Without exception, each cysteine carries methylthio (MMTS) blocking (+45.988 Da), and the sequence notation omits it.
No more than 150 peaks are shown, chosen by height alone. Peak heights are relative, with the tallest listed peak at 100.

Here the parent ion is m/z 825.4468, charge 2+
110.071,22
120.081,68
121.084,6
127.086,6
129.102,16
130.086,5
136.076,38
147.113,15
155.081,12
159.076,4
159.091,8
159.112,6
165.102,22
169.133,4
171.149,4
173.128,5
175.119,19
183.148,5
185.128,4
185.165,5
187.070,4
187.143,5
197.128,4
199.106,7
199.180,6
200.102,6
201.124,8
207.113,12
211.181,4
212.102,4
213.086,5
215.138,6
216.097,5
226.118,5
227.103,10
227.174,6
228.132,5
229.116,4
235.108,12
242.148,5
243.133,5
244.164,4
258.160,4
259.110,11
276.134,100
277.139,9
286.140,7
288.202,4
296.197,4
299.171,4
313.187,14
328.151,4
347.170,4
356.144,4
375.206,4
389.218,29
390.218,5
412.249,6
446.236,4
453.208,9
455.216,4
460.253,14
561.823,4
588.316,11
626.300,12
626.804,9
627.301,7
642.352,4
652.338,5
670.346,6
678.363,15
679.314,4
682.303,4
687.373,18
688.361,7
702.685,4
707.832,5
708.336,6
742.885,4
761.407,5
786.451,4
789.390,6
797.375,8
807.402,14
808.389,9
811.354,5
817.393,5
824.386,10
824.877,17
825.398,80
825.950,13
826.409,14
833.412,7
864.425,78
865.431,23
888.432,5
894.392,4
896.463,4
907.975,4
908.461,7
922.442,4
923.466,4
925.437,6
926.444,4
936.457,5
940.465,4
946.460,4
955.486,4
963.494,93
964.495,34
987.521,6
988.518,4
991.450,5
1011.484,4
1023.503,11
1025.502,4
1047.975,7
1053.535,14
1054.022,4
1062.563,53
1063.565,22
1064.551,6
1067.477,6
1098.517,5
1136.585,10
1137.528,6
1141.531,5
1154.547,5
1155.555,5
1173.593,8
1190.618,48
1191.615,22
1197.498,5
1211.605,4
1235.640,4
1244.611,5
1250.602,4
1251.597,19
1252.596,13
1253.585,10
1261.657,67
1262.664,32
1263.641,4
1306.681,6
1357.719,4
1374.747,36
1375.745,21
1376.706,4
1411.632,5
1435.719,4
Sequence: FQIAQVVGESTAMLR - 90%
Formula: C72H120N20O22S
Precursor mass error: +11.1 ppm
Intensity explained: 52%
Bonds covered: 10 of 14
Order not fixed by the main ion series: F1-Q2, S10-M13
Labelled peaks: 120.081 -> F immonium | 121.084 -> F immonium 13C | 159.076 -> int. GE-CO | 175.119 -> y(1) | 185.128 -> int. IA | 187.070 -> int. GE | 200.102 -> int. AQ | 228.132 -> int. QV | 242.148 -> int. QI | 259.110 -> b(2)-NH3 | 276.134 -> b(2) | 277.139 -> b(2) 13C | 286.140 -> int. VGE | 288.202 -> y(2) | 299.171 -> int. AQV | 313.187 -> int. QIA | 389.218 -> b(3) | 390.218 -> b(3) 13C | 460.253 -> b(4) | 588.316 -> b(5) | 678.363 -> y(6) | 786.451 -> b(7) | 789.390 -> y(7)-H2O | 807.402 -> y(7) | 864.425 -> y(8) | 865.431 -> y(8) 13C | 946.460 -> y(9)-NH3 | 955.486 -> b(9)-NH3 | 963.494 -> y(9) | 964.495 -> y(9) 13C | 1062.563 -> y(10) | 1063.565 -> y(10) 13C | 1173.593 -> y(11)-NH3 | 1190.618 -> y(11) | 1191.615 -> y(11) 13C | 1261.657 -> y(12) | 1262.664 -> y(12) 13C | 1357.719 -> y(13)-NH3 | 1374.747 -> y(13) | 1375.745 -> y(13) 13C

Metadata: The sample material stems from Rattus norvegicus. Recorded for this sample: strain: BXH6 recombinant inbred; material: liver; genotype: wild type. The protease here was trypsin. Instrument: Orbitrap Exploris 480, HCD.